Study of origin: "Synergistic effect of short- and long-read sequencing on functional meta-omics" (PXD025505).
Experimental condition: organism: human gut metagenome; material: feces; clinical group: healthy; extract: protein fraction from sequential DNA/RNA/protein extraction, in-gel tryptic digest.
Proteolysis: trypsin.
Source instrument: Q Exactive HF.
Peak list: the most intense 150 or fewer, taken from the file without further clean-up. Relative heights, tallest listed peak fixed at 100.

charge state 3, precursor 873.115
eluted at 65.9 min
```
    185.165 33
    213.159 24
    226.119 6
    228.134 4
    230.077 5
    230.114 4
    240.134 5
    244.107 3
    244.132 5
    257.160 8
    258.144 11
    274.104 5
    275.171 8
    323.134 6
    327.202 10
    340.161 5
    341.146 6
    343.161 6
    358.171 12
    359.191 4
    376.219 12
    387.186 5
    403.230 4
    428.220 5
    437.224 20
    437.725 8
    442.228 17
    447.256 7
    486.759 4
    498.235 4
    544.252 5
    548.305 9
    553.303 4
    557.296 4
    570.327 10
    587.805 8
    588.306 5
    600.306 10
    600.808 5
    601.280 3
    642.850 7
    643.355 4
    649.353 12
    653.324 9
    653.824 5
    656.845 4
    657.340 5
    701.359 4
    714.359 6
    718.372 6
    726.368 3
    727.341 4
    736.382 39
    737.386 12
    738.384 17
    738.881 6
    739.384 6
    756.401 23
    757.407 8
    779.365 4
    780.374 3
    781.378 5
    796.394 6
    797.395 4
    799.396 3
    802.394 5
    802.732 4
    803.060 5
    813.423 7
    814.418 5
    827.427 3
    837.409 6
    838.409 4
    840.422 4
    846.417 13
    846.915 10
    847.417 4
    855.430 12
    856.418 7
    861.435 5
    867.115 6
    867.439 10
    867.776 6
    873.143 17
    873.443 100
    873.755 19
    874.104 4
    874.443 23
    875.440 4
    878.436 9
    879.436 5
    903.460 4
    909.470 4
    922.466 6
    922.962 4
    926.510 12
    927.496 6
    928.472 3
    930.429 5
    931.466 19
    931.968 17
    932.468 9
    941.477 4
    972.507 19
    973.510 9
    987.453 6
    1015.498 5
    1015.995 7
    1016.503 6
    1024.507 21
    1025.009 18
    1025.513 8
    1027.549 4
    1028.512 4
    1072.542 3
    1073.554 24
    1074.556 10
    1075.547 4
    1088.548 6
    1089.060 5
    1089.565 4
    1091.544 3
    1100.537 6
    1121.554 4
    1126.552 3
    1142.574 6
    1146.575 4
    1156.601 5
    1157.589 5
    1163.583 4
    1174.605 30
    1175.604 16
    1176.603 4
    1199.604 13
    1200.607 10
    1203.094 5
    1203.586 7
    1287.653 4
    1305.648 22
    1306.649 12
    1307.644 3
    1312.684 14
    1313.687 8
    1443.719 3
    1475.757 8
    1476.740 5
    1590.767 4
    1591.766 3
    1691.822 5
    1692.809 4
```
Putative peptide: VLNDKWGITDGLMTTVHSTTATQK
Confidence: confident
Mods: none
Elemental formula: C113H185N31O38S
Calculated monoisotopic mass: 2616.3218 Da
Cleavages seen: 21 of 23
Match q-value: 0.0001
Measured neutral mass: 2616.323 Da
Order not fixed by the main ion series: V1-L2, Q23-K24
Assigned peaks:
| m/z | ion |
|---|---|
| 185.165 | a2 |
| 213.159 | b2 |
| 228.134 | internal-LN |
| 230.077 | internal-ND |
| 230.114 | internal-TQ |
| 244.107 | internal-WG |
| 257.160 | y2-H2O |
| 258.144 | y2-NH3 |
| 274.104 | internal-TDG |
| 275.171 | y2 |
| 327.202 | b3 |
| 343.161 | internal-LND |
| 358.171 | internal-NDK |
| 359.191 | y3-NH3 |
| 376.219 | y3 |
| 387.186 | internal-GITD |
| 428.220 | y8-H2O^2+ |
| 437.224 | y8^2+ |
| 437.725 | y8^2+ isotope |
| 442.228 | b4 |
| 447.256 | y4 |
| 486.759 | y9^2+ |
| 544.252 | internal-NDKW |
| 548.305 | y5 |
| 553.303 | b5-NH3 |
| 570.327 | b5 |
| 587.805 | y11^2+ |
| 588.306 | y11^2+ isotope |
| 600.306 | b11^2+ |
| 600.808 | b11^2+ isotope |
| 649.353 | y6 |
| 653.324 | y12^2+ |
| 653.824 | y12^2+ isotope |
| 656.845 | b12^2+ |
| 701.359 | y13-NH3^2+ |
| 718.372 | y7-H2O |
| 736.382 | y7 |
| 737.386 | y7 isotope |
| 738.384 | y14^2+ |
| 738.881 | y14^2+ isotope |
| 739.384 | y14^2+ 2nd isotope |
| 756.401 | b6 |
| 757.407 | b6 isotope |
| 796.394 | b7-NH3 |
| 797.395 | b7-NH3 isotope |
| 802.394 | y22^3+ |
| 802.732 | y22^3+ isotope |
| 803.060 | y22^3+ 2nd isotope |
| 813.423 | b7 |
| 837.409 | y16-H2O^2+ |
| 846.417 | y16^2+ |
| 846.915 | y16^2+ isotope |
| 847.417 | y16^2+ 2nd isotope |
| 855.430 | y8-H2O |
| 856.418 | y8-NH3 |
| 867.115 | parent-H2O^3+ |
| 867.439 | parent-NH3^3+ |
| 867.776 | parent-NH3^3+ isotope |
| 909.470 | b8-NH3 |
| 922.466 | y18-H2O^2+ |
| 922.962 | y18-H2O^2+ isotope |
| 926.510 | b8 |
| 931.466 | y18^2+ |
| 931.968 | y18^2+ isotope |
| 932.468 | y18^2+ 2nd isotope |
| 941.477 | b17^2+ |
| 972.507 | y9 |
| 973.510 | y9 isotope |
| 1015.498 | y19-H2O^2+ |
| 1015.995 | y19-H2O^2+ isotope |
| 1016.503 | y19-H2O^2+ 2nd isotope |
| 1024.507 | y19^2+ |
| 1025.009 | y19^2+ isotope |
| 1025.513 | y19^2+ 2nd isotope |
| 1027.549 | b9 |
| 1073.554 | y10 |
| 1074.556 | y10 isotope |
| 1088.548 | y20^2+ |
| 1121.554 | b21^2+ |
| 1142.574 | b10 |
| 1156.601 | y11-H2O |
| 1157.589 | y11-NH3 |
| 1163.583 | b22-NH3^2+ |
| 1174.605 | y11 |
| 1175.604 | y11 isotope |
| 1176.603 | y11 2nd isotope |
| 1199.604 | b11 |
| 1200.607 | b11 isotope |
| 1203.094 | y22^2+ |
| 1203.586 | y22^2+ isotope |
| 1305.648 | y12 |
| 1306.649 | y12 isotope |
| 1307.644 | y12 2nd isotope |
| 1312.684 | b12 |
| 1313.687 | b12 isotope |
| 1443.719 | b13 |
| 1475.757 | y14 |
| 1590.767 | y15 |
| 1591.766 | y15 isotope |
| 1691.822 | y16 |